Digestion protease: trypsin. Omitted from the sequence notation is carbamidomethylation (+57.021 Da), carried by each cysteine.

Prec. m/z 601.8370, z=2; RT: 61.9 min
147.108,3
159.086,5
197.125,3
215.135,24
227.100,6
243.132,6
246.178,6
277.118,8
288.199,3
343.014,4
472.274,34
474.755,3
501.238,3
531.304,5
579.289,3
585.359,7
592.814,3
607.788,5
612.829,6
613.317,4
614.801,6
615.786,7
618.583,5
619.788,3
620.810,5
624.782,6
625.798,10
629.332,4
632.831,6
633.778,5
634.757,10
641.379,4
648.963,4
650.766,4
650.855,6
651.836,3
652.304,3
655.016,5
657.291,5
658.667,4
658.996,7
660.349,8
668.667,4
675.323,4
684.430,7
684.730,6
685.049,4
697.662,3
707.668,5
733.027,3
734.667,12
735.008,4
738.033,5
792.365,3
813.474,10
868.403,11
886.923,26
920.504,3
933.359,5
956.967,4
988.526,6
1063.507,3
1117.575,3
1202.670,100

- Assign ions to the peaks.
  m/z 215.135: a2
m/z 243.132: b2
m/z 246.178: y2
m/z 472.274: y4
m/z 501.238: b4-H2O
m/z 585.359: y5
m/z 684.430: y6
m/z 813.474: y7
m/z 1202.670: parent

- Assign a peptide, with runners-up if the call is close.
  #1 EIFEVIPEVK [confident, 99%]

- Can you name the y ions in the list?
  y2, y4, y5, y6 and y7.

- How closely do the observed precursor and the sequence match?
  The calculated m/z equals 601.8370; accordingly, the error equals 0.0 ppm.